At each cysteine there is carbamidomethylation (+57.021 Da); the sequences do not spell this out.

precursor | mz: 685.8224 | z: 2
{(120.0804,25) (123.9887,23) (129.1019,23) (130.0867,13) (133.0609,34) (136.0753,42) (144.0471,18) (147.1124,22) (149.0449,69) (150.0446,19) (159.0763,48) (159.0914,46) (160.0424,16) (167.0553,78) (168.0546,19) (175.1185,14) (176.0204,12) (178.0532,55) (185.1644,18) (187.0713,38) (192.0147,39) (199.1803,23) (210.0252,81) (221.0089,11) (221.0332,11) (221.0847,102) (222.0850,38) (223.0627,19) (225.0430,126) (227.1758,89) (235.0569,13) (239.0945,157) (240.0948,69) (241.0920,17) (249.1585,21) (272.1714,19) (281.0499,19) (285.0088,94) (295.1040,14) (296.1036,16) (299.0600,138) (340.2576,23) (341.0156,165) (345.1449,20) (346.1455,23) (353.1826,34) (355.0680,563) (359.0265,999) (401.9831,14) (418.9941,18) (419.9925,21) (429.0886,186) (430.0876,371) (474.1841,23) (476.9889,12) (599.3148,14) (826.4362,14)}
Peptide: DAGDWQVFAAYK
Posterior probability: 0.90
Elemental formula: C64H87N15O19
Theoretical neutral mass: 1369.6303 Da
Precursor error: -0.0 ppm
Intensity explained: 7%
Cleavages seen: 4 of 11
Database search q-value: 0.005
Neutral mass: 1369.630 Da
Stretches of unproven order: D1-A2, G3-W5, Q6-V7, F8-Y11
Fragment matches: 120.0804 -> imm(F); 129.1019 -> y1-H2O; 130.0867 -> y1-NH3; 136.0753 -> imm(Y); 147.1124 -> y1; 159.0763 -> a2; 159.0914 -> imm(W); 187.0713 -> b2; 599.3148 -> y5; 826.4362 -> y7

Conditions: Protease: trypsin. Acquired on Orbitrap Fusion. Fragment m/z values are singly charged equivalents where a charge could be assigned, and as recorded otherwise.